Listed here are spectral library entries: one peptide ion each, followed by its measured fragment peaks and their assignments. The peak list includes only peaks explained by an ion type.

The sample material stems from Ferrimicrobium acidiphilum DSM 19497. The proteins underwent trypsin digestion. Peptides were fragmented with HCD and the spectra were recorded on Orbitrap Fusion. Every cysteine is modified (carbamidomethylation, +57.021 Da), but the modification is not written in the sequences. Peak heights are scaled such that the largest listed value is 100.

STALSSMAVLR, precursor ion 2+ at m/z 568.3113
(157.13, 4) (internal AL-CO); (158.09, 4) (y1-NH3); (161.09, 10) (a2); (171.08, 11) (b2-H2O); (185.13, 4) (internal AL); (189.09, 9) (b2); (242.11, 36) (b3-H2O); (260.12, 24) (b3)
(288.20, 4) (y2); (373.21, 5) (b4); (458.31, 9) (y4); (589.35, 12) (y5); (676.38, 38) (y6); (763.42, 100) (y7); (876.50, 39) (y8); (947.54, 40) (y9)
Posterior probability: 99%